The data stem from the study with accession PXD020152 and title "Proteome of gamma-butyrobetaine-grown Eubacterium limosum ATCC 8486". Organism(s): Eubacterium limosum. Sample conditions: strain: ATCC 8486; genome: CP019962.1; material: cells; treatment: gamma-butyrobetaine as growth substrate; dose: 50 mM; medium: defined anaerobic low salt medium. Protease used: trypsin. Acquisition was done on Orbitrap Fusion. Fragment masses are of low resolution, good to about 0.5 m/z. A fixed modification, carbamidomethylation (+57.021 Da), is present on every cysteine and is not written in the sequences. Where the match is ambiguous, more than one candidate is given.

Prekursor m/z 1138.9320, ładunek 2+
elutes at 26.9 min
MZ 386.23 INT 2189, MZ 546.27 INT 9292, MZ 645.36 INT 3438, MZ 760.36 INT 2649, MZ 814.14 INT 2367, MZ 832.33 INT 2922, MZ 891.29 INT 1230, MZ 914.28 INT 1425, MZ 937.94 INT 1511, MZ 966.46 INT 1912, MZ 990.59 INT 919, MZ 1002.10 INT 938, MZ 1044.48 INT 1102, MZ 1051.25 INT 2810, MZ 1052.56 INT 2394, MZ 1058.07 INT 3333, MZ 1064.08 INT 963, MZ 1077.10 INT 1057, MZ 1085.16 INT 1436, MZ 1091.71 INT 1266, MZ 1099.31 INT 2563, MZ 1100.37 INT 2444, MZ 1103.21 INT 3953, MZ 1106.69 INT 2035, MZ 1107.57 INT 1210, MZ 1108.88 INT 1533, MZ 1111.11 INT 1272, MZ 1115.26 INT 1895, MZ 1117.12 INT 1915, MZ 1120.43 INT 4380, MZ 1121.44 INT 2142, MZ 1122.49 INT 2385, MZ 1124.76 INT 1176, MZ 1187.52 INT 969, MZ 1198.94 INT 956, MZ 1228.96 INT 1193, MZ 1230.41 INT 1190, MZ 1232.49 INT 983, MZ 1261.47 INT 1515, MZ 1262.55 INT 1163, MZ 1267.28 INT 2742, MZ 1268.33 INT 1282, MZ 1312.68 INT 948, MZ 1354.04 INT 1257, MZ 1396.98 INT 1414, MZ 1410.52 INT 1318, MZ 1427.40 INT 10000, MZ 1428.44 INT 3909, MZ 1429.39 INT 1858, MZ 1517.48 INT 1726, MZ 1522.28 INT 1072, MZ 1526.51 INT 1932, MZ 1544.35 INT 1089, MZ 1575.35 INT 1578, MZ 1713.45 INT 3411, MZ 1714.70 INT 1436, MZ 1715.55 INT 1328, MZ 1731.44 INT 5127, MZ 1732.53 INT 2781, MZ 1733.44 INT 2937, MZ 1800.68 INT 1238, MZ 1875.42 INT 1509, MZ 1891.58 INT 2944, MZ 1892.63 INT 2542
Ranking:
1. CLECSTVCESCMDVCPNR, 99%
Molecular formula: C85H141N27O34S6
Calculated mass: 2275.8459 Da
Precursor mass error: +1.6 ppm
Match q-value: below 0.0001
Observed mass: 2275.849 Da
Ions assigned:
  386.23 y_3
  546.27 y_4
  645.36 y_5
  760.36 y_6
  832.33 b_7-H2O
  891.29 y_7
  937.94 y_15²⁺
  1051.25 y_8
  1267.28 y_10
  1268.33 y_10 M+1
  1410.52 y_11-NH3
  1427.40 y_11
  1428.44 y_11 M+1
  1517.48 b_12
  1526.51 y_12
  1713.45 b_14-H2O
  1714.70 y_14
  1715.55 y_14 M+1
  1731.44 b_14
  1732.53 b_14 M+1
  1891.58 b_15
  1892.63 b_15 M+1